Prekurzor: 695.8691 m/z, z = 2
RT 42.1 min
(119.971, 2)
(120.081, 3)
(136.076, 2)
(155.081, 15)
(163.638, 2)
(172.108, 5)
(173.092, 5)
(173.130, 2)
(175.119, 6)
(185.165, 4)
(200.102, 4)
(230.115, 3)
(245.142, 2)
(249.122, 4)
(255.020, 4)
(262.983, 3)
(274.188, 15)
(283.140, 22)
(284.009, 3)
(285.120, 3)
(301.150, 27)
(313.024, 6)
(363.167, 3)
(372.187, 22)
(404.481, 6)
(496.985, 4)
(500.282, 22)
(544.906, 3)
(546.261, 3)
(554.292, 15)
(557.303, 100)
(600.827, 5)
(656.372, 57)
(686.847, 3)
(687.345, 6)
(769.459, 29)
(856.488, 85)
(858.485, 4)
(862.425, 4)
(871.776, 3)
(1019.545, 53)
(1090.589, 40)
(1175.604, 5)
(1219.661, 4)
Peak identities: 557.303 -> y5+; 856.488 -> y8+; 656.372 -> y6+; 1019.545 -> y9+; 1090.589 -> y10+; 769.459 -> y7+; 301.150 -> b3+; 283.140 -> b3-H2O+; 372.187 -> b4+; 500.282 -> y4+; 155.081 -> b2-H2O+; 274.188 -> y2+; 175.119 -> y1+; 600.827 -> y11-H2O++; 173.092 -> b2+; 172.108 -> int(QA-CO); 200.102 -> int(QA); 363.167 -> int(QAY); 230.115 -> int(TQ); 136.076 -> Y immonium
Putative peptide: ATQAYSLVGPEVR
Certainty: near certain, 99%
Formula: C61H99N17O20 | Precursor error: -1.1 ppm | Intensity explained: 84% | Bonds covered: 10 of 12 | Order taken from the database: A1-T2, P10-E11

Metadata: Species sampled: Homo sapiens. For these spectra the fragmentation method was HCD.